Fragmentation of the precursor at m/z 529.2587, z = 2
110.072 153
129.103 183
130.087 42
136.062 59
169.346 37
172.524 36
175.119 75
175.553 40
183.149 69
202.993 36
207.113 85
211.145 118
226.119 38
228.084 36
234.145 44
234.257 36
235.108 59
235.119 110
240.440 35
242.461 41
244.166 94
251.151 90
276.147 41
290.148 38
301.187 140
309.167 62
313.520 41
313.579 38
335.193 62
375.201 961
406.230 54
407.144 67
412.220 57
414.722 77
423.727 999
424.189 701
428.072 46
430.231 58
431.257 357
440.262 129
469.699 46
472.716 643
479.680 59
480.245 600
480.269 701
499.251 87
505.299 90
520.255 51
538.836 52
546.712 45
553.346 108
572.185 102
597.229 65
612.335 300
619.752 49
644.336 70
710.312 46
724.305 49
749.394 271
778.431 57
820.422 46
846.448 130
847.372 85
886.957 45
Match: IPHLS[+79.9663]EGPK, firm
Modifications: phosphorylation on S5; Chemical formula: C44H73N12O16P; Mass error: +2.2 ppm; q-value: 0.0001; Protein's organism: Mus musculus; Order not fixed by the main ion series: P8-K9
Marked peaks: y2 = 244.17; y3 = 301.19; y4 = 430.23; y5 = 597.23; y6 = 710.31; y7 = 847.37; y7++ = 424.19; y8++ = 472.72; b2 = 211.15; y1-H2O = 129.10; y1-NH3 = 130.09; y4-H2O = 412.22; y5-H3PO4 = 499.25; y6-H3PO4 = 612.34; y7-H3PO4 = 749.39; y7-H3PO4++ = 375.20; y8-H3PO4 = 846.45; y8-H3PO4++ = 423.73; a2 = 183.15; p-H3PO4++ = 480.27; p-H2O++ = 520.26; internal PH = 235.12; internal HL = 251.15; immonium H = 110.07

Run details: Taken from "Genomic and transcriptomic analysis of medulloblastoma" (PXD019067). Species sampled: Mus musculus. The protease here was trypsin. Instrument of acquisition: LTQ Orbitrap Elite.